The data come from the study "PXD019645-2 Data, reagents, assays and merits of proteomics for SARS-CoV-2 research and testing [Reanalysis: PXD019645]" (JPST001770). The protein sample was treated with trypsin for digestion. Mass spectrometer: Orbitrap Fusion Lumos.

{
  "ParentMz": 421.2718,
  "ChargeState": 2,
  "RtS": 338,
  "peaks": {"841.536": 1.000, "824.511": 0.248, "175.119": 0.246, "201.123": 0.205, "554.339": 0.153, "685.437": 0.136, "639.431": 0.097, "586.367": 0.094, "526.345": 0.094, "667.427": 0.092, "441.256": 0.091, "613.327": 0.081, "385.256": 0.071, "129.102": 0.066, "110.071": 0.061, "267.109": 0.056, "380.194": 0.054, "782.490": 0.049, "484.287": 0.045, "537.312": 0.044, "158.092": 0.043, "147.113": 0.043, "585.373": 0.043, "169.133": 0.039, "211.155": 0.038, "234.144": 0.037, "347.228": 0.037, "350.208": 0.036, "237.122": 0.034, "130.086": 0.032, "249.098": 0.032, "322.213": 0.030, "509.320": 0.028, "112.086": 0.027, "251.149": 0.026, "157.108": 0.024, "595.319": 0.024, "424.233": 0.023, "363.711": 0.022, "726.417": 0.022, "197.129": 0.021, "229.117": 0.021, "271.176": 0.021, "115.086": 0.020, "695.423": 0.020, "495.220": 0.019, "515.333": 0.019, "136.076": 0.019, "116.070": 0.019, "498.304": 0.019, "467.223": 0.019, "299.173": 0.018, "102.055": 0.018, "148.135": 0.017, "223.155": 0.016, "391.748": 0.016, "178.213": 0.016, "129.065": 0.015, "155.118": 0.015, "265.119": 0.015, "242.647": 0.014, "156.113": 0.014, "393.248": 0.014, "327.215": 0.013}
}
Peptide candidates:
* RVANLLR - 0.99
Chemical formula: C36H68N14O9
Error: -0.4 ppm
Explained intensity: 56%
Backbone bonds with an ion: 6 of 6
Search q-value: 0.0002
Neutral mass: 840.529 Da
Residues whose order the peaks leave open: none
Annotated peaks:
841.54	precursor
175.12	y1
554.34	b5
685.44	y6
639.43	a6
586.37	y5
526.35	a5
667.43	b6
441.26	b4
537.31	b5-17
158.09	y1-17
112.09	immonium R-17
157.11	y1-18
424.23	b4-17
271.18	y2-17
515.33	y4
498.30	y4-17
299.17	int ANL
327.22	b3